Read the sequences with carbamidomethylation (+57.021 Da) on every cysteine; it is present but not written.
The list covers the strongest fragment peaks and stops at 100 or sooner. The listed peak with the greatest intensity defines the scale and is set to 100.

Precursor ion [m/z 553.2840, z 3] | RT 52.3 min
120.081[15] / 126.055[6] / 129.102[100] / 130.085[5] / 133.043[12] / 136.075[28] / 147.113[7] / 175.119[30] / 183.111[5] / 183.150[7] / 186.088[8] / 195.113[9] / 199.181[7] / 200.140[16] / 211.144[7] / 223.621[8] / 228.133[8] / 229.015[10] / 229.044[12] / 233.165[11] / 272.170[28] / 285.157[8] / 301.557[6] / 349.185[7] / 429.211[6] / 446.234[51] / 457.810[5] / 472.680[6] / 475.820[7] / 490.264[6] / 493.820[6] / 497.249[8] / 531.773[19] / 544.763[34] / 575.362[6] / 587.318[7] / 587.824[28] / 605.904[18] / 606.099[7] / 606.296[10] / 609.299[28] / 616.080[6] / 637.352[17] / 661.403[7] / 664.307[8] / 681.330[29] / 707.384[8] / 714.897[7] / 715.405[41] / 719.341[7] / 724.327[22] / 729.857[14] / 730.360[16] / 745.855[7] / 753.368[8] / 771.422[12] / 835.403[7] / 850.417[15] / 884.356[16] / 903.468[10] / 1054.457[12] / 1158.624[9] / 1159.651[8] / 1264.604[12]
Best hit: AKPPPLGLCDYPSSR, confident
PTMs: only the fixed ones
Elemental formula: C73H116N20O22S
Calculated monoisotopic mass: 1656.8294 Da
Mass error: +0.5 ppm
Intensity explained: 35%
Cleavages seen: 11 of 14
Protein match: Tubulin--tyrosine ligase-like protein 12 (TTLL12, Q14166)
Location: 564-578
Taxon: Homo sapiens
Cleavage: one end was not made by the enzyme
Residues whose order the peaks leave open: A1-K2, P5-L6
Explained peaks: 446.234 (y4); 175.119 (y1); 681.330 (y12++); 609.299 (y5); 136.075 (imm Y); 724.327 (y6); 884.356 (y7); 730.360 (y13++ 13C); 200.140 (b2); 729.857 (y13++); 1054.457 (y9); 1264.604 (y11); 133.043 (imm C(cam)); 223.621 (y4++); 661.403 (b7); 349.185 (y3); 429.211 (y4-NH3); 183.111 (b2-NH3)

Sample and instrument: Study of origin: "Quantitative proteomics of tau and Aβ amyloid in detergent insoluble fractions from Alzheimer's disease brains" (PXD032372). This sample is of Homo sapiens origin. Sample details: material: frontal cortex; clinical group: Alzheimer's disease. Digestion enzyme: trypsin. Peptides were fragmented with HCD and the spectra were recorded on Orbitrap Eclipse.